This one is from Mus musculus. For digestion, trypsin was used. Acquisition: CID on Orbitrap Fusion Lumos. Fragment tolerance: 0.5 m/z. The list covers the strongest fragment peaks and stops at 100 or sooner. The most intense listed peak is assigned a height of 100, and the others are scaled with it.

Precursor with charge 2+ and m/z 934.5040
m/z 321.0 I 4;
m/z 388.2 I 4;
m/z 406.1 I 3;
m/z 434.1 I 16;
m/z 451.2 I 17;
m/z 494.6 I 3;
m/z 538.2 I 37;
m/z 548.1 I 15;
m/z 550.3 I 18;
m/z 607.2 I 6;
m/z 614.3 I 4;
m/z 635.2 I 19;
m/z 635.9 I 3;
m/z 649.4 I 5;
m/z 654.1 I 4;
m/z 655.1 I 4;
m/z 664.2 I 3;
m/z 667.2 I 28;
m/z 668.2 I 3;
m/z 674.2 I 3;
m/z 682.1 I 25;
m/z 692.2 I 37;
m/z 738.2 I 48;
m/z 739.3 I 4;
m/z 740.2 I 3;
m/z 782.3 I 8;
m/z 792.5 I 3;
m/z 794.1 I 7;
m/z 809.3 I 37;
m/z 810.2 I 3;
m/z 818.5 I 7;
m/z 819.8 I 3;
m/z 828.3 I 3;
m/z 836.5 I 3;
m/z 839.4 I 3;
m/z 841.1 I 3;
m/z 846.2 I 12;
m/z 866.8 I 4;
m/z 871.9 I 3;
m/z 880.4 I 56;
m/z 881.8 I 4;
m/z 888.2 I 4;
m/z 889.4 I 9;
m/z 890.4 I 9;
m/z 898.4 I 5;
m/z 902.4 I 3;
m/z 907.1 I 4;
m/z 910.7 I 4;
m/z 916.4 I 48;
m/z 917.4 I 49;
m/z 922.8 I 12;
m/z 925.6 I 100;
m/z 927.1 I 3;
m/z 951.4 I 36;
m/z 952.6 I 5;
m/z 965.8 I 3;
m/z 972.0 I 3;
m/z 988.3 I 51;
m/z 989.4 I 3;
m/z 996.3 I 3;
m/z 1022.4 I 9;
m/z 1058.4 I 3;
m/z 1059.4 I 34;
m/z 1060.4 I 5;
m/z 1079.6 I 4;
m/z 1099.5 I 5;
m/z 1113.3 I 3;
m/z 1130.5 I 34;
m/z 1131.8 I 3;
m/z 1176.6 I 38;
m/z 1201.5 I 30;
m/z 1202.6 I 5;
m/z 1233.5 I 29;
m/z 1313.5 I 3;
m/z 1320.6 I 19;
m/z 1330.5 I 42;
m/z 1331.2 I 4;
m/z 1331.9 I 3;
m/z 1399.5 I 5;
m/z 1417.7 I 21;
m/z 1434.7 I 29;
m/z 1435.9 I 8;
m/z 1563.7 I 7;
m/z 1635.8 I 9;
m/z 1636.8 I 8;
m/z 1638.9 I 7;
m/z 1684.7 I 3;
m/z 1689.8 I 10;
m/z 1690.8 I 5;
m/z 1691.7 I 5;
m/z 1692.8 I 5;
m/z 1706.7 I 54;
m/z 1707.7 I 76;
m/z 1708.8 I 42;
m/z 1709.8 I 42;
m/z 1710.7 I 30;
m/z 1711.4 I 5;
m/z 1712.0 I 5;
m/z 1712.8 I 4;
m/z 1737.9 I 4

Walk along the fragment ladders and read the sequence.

The precursor at m/z 934.5040 with charge 2+ has a neutral mass of 1866.993 Da.

y ladder, starting at 19.018 for water plus a proton, read from the C-terminus:
y1 451.2: +432.2 = K(+304.21)
y2 538.2: +87.0 = S
y3 667.2: +129.0 = E
y4 738.2: +71.0 = A
y5 809.3: +71.1 = A
y6 880.4: +71.1 = A
y7 951.4: +71.0 = A
y8 1022.4: +71.0 = A
y9 1079.6: +57.2 = G
y10 1176.6: +97.0 = P
y11 1233.5: +56.9 = G
y12 1320.6: +87.1 = S
y13 1434.7: +114.1 = N
Spacing between the final y ion and MH+: 433.3 = E with the terminal +304.21

b series, N-terminal end first, starting from the mass of a proton (1.007):
b1 434.1: +433.1 = E with the terminal +304.21
b2 548.1: +114.0 = N
b3 635.2: +87.1 = S
b4 692.2: +57.0 = G
b6 846.2: +154.0 = a gap that fits G + P (order open)
b7 917.4: +71.2 = A
b8 988.3: +70.9 = A
b9 1059.4: +71.1 = A
b10 1130.5: +71.1 = A
b11 1201.5: +71.0 = A
b12 1330.5: +129.0 = E
From the last b ion to the whole peptide (MH+, less water): 519.5 = a gap that fits K(+304.21) + S (order open)

The peptide matched here is [+304.2071]-ENSGPGAAAAAESK[+304.2071]; its mass is calculated as 1866.993 Da.

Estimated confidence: 99%
Fragment ions:
925.6 p-H2O++
880.4 y6
988.3 b8
917.4 b7
738.2 y4
1330.5 b12
1176.6 y10
692.2 b4
538.2 y2
809.3 y5
951.4 y7
1130.5 b10
1059.4 b9
1201.5 b11
1434.7 y13
1233.5 y11
667.2 y3
1417.7 b13 or y13-NH3
1320.6 y12
635.2 b3
451.2 y1
434.1 b1
548.1 b2
846.2 b6
1022.4 y8
889.4 a7
1435.9 y13 isotope
607.2 a3
1202.6 b11 isotope
1060.4 b9 isotope
1399.5 b13-H2O
649.4 y3-H2O
739.3 y4 isotope
1079.6 y9
664.2 a4
828.3 b6-H2O
674.2 b4-H2O
668.2 y3 isotope
989.4 b8 isotope
1313.5 b12-NH3
406.1 a1
810.2 y5 isotope